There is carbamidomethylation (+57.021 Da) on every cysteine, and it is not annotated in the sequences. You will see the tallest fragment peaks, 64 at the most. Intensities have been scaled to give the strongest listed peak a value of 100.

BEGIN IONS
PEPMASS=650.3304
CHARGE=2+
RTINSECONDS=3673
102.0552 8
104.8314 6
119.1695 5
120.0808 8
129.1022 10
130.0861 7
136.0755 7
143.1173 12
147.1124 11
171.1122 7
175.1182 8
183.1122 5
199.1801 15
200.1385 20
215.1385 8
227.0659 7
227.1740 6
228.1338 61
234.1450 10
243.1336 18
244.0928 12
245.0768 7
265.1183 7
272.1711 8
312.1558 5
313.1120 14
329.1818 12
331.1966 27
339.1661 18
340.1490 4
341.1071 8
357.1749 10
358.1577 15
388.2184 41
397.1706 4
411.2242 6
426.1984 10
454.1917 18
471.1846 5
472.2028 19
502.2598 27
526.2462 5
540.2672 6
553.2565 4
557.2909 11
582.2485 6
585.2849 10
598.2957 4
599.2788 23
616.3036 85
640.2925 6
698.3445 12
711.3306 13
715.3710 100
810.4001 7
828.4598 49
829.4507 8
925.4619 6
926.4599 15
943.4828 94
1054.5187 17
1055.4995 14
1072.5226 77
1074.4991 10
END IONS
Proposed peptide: GGIEDLVNNGPSK
Confidence: high, 99%
Mods: none | Elemental formula: C54H90N16O21 | Calculated monoisotopic mass: 1298.6466 Da | Precursor error: -0.3 ppm | Bond coverage: 10 of 12 | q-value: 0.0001 | Precursor neutral mass: 1298.646 Da | Order not shown by the fragments: G1-I3
Matched peaks: y7 715.37; y9 943.48; y6 616.30; y10 1072.52; b3 228.13; y8 828.46; y4 388.22; y5 502.26; y3 331.20; y6-NH3 599.28; a3 200.14; b5 472.20; b5-H2O 454.19; IE internal 243.13; b4-H2O 339.17; y10-H2O 1054.52; IED internal 358.16; y9-NH3 926.46; y10-NH3 1055.50; GI-CO internal 143.12; a4 329.18; y7-NH3 698.34; a6 557.29; y1 147.11; y1-H2O 129.10; b6 585.28; b4 357.17; y2 234.15; IE-CO internal 215.14; imm. E 102.06; y1-NH3 130.09; ED-H2O internal 227.07; ED internal 245.08; GI internal 171.11; y6-H2O 598.30; IED-H2O internal 340.15

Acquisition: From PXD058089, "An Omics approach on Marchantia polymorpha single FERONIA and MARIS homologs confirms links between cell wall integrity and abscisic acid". Sampled organism(s): Marchantia polymorpha. Sample conditions: run type: fraction series; material: thallus with rhizoids; pooled conditions: Tak-1, Tak-2, Mpfer-1, Mpmri-1; extract: strong cation exchange fractionation; fraction: SCX fraction 5. The sample was digested using trypsin. Precursors were fragmented using HCD; instrument: Q Exactive Plus.